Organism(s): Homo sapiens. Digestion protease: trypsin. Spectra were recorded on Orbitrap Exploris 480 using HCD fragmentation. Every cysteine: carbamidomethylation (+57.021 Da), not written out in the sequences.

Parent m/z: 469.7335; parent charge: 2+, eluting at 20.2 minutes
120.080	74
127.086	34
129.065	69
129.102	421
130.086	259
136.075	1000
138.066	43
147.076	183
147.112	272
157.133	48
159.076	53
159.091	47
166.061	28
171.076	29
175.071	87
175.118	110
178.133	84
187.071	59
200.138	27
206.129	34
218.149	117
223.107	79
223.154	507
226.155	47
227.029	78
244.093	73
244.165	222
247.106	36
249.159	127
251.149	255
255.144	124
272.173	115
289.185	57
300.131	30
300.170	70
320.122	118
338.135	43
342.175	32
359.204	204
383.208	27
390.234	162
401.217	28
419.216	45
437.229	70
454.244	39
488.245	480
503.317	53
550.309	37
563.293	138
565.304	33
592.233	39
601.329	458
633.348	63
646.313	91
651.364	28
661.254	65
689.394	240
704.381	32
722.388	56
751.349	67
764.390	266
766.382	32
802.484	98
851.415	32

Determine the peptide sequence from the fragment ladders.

The precursor ion (m/z 469.7335, charge 2+) has a neutral mass of 937.452 Da.

With water plus a proton (19.018) as the starting point, the y ladder from the C-terminus reads:
y1 175.118: +156.100 = R
y2 272.173: +97.055 = P
y3 359.204: +87.031 = S
y4 488.245: +129.041 = E
y5 601.329: +113.084 = L/I
y6 764.390: +163.061 = Y
y7 851.415: +87.025 = S
MH+ - last y ion: 87.04 = S

b ladder, starting at 1.007 for a proton, read from the N-terminus:
b2 175.071: +174.064 = a gap consistent with S + S
b3 338.135: +163.064 = Y

Calculated mass 937.451 Da; matched peptide SSYLESPR. The masses do not tell L from I, so that choice is not read from the ladders.

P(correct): 99%
Labelled peaks: 175.12 -> y1; 272.17 -> y2; 359.20 -> y3; 488.25 -> y4; 601.33 -> y5; 764.39 -> y6; 851.42 -> y7; 175.07 -> b2; 338.14 -> b3; 255.14 -> y2-NH3; 342.18 -> y3-NH3; 320.12 -> b3-H2O; 147.08 -> a2; 136.08 -> Imm-Y
Probably co-isolated: HIWITAAK [z=2] - 147.11 -> y1; 218.15 -> y2; 251.15 -> b2; 289.19 -> y3; 390.23 -> y4; 437.23 -> b3; 503.32 -> y5; 550.31 -> b4; 689.39 -> y6; 802.48 -> y7